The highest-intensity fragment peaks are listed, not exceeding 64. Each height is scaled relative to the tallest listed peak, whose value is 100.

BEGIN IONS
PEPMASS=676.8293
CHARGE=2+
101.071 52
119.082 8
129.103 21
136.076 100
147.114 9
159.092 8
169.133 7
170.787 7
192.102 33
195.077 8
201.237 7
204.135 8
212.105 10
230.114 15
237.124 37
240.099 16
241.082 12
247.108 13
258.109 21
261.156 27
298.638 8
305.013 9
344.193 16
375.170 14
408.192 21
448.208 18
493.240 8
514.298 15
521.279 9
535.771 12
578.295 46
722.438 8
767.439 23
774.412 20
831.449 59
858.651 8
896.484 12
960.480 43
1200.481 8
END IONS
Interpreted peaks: 147.114 is y1 | 204.135 is y2 | 261.156 is y3 | 408.192 is y4 | 521.279 is y5 | 578.295 is y6 | 774.412 is y8 | 831.449 is y9 | 960.480 is y10 | 129.103 is y1-H2O | 344.193 is y4-CH4SO | 514.298 is y6-CH4SO | 767.439 is y9-CH4SO | 896.484 is y10-CH4SO | 535.771 is y11-H2O^2 | 247.108 is b2-H2O | 375.170 is b3-H2O | 237.124 is a2 | 212.105 is internal TQ-H2O | 230.114 is internal TQ | 240.099 is internal QE-H2O | 258.109 is internal QE | 101.071 is Imm-Q | 136.076 is Imm-Y
Best match: YTQEGPVGLM[+15.9949]GGK (99%)
Modifications: oxidation on M10 | Molecular formula: C58H93N15O20S | Share of listed intensity explained: 80% | Cleavages seen: 9 of 12 | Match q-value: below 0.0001 | From protein: FMN-dependent NADH:quinone oxidoreductase 1 (azoR1, O35022) | Position in protein: 124-136 | Protein's organism: Bacillus subtilis | Precursor neutral mass: 1351.644 Da

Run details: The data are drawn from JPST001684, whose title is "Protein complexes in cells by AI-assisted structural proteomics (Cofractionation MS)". Taxon: Bacillus subtilis subsp. subtilis str. 168. Experimental condition: strain: 168. Digest: trypsin. The peptides were measured on Q Exactive.